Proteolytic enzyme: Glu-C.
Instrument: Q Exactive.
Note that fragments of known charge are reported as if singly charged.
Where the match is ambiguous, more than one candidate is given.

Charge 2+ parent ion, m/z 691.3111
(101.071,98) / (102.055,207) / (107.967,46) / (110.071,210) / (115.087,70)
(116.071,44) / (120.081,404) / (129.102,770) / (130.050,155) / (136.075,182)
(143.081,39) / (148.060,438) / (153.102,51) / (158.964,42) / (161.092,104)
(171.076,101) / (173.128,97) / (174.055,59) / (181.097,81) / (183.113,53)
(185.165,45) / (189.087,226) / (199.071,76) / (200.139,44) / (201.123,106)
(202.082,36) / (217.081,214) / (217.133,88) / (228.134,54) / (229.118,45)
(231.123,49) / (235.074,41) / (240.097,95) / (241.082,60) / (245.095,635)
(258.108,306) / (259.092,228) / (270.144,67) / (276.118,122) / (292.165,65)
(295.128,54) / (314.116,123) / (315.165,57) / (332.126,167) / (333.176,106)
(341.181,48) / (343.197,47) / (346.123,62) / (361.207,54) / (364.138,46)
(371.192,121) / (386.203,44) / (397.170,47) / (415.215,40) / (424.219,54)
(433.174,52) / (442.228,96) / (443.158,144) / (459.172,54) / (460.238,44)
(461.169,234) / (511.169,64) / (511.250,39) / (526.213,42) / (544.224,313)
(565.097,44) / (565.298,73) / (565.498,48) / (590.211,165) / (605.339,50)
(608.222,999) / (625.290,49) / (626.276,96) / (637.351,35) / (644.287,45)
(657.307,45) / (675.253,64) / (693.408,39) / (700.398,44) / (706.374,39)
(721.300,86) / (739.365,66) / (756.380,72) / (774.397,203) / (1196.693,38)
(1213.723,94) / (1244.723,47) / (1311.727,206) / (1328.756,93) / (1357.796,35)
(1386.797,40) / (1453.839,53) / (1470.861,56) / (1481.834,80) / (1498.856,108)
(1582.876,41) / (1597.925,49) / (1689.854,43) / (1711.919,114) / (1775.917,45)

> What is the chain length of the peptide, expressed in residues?
Its length is 13 residues.

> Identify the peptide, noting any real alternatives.
TSSLASNLPM(+15.99)SEE
Confidence in the match: 99%

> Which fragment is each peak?
102.055 [E immonium], 130.050 [y1-H2O], 148.060 [y1], 161.092 [a2], 171.076 [b2-H2O], 189.087 [b2], 258.108 [b3-H2O], 259.092 [y2-H2O], 276.118 [b3], 314.116 [PM(+15.99)S-H2O internal], 315.165 [SNL internal], 332.126 [PM(+15.99)S internal], 346.123 [y3-H2O], 364.138 [y3], 371.192 [b4-H2O], 386.203 [LASN internal], 442.228 [b5-H2O], 460.238 [b5], 461.169 [PM(+15.99)SE internal], 511.169 [y4], 544.224 [y5-CH4SO], 590.211 [y5-H2O], 608.222 [y5], 644.287 [b7-NH3], 657.307 [y6-CH4SO], 721.300 [y6], 756.380 [b8-H2O], 774.397 [b8]

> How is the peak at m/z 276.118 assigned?
Peak m/z 276.118 -> b3: the first 3 residues (TSS), charge 1+.

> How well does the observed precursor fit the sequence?
The expected m/z is 691.3112, making the error -0.2 ppm.